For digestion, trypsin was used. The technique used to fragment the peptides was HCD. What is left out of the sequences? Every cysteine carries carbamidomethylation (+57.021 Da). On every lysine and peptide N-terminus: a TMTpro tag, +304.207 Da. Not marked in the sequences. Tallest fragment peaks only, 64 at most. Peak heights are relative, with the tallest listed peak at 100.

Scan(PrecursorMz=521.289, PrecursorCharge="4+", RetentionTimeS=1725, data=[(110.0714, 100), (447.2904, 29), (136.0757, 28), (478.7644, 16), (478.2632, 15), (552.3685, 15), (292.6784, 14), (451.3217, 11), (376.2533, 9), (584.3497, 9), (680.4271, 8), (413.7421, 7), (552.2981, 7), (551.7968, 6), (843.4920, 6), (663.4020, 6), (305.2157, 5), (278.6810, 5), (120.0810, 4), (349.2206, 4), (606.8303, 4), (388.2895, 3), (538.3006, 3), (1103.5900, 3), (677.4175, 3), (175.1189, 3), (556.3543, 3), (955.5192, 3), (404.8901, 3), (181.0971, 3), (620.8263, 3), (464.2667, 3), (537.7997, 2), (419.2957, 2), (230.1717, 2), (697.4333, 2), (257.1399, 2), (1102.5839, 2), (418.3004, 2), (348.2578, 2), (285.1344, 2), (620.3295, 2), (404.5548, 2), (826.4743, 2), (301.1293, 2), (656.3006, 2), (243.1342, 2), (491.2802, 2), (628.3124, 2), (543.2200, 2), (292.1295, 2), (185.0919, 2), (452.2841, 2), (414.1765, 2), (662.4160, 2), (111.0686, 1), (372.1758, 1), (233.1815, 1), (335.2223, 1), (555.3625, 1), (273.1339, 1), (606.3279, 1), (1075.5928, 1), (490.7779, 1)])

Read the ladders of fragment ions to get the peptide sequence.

A precursor at m/z 521.289 with charge 4+ means a neutral mass of 2081.127 Da.

y series | from C-terminus | start H2O + H+ (19.018):
y1 451.3217: +432.3039 = K(+304.21)
y2 552.3685: +101.0468 = T
y3 680.4271: +128.0586 = Q
y4 843.4920: +163.0649 = Y
What is left from the last y ion to MH+: 1238.64 = unidentified residues

From the N-terminus, the b series, with one proton (1.007) as its origin:
b1 376.2533: +375.2460 = A with the terminal +304.21
b2 447.2904: +71.0371 = A
b3 584.3497: +137.0593 = H
b4 697.4333: +113.0836 = L/I
b5 826.4743: +129.0410 = E
b6 955.5192: +129.0449 = E
b7 1102.5839: +147.0647 = F

Given the precursor mass, the b ion at 1102.5839 and the y ion at 843.4920 break bonds that are 137.07 apart: H

Assigned peptide AAHLEEFHYQTK, theoretical mass 2081.119 Da. The masses do not tell L from I, so that choice is not read from the ladders.

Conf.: near certain, 99%
Fragment matches: 110.0714: imm H | 120.0810: imm F | 136.0757: imm Y | 243.1342: int LE | 257.1399: int FH-CO | 273.1339: int HY-CO | 285.1344: int FH | 292.1295: int YQ | 292.6784: b3²⁺ | 301.1293: int HY | 305.2157: cleaved tag | 348.2578: a1 | 349.2206: b4²⁺ | 372.1758: int LEE | 376.2533: b1 | 413.7421: b5²⁺ | 414.1765: int EFH | 419.2957: a2 | 447.2904: b2 | 451.3217: y1 | 478.2632: b6²⁺ | 478.7644: b6²⁺ 13C | 490.7779: y5²⁺ | 543.2200: int EEFH | 551.7968: b7²⁺ | 552.2981: b7²⁺ 13C | 552.3685: y2 | 556.3543: a3 | 584.3497: b3 | 620.3295: b8²⁺ | 620.8263: b8²⁺ 13C | 662.4160: y3-H2O | 663.4020: y3-NH3 | 680.4271: y3 | 697.4333: b4 | 826.4743: b5 | 843.4920: y4 | 955.5192: b6 | 1102.5839: b7 | 1103.5900: b7 13C